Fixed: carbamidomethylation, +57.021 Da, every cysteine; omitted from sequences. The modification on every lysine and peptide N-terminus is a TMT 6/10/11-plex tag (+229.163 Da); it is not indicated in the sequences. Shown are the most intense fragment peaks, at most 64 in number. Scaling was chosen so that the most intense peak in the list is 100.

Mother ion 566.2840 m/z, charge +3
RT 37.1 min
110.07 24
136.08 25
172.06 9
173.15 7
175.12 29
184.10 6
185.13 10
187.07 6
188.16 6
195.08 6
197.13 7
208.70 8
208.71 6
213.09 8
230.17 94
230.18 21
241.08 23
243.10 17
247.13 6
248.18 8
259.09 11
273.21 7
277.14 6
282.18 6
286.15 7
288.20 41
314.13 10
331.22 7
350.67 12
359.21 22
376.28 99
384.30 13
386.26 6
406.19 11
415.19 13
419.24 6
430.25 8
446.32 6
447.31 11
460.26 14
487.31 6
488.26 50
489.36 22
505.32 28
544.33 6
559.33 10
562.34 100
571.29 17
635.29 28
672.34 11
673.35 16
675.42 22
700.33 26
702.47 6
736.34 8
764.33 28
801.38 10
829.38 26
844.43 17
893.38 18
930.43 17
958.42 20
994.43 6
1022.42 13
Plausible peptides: {"EEM(+15.99)EEELGEK": "99%"}
Precursor error: +1.3 ppm | Intensity explained: 55% | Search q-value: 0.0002 | Source protein: Cingulin (CGN, Q9P2M7) | Residues: 597-606 | Species: Homo sapiens | Measured neutral mass: 1695.830 Da
Marked peaks:
| m/z | ion |
|---|---|
| 562.34 | y3 |
| 376.28 | y1 |
| 230.17 | tag ion |
| 488.26 | b2 |
| 505.32 | y2 |
| 635.29 | b3 |
| 764.33 | b4 |
| 829.38 | b5-CH4SO |
| 700.33 | b4-CH4SO |
| 359.21 | b1 |
| 675.42 | y4 |
| 958.42 | b6-CH4SO |
| 893.38 | b5 |
| 571.29 | b3-CH4SO |
| 460.26 | a2 |
| 1022.42 | b6 |
| 736.34 | a4 |
| 331.22 | a1 |
| 994.43 | a6 |
| 487.31 | y2-H2O |
| 544.33 | y3-H2O |

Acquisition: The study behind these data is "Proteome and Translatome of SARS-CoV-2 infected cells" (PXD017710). Sample species: Homo sapiens. Sample conditions: run type: fraction series; material: cells; fraction: 1. Digestion enzyme: trypsin. Spectra were acquired by HCD fragmentation; the instrument was Q Exactive HF.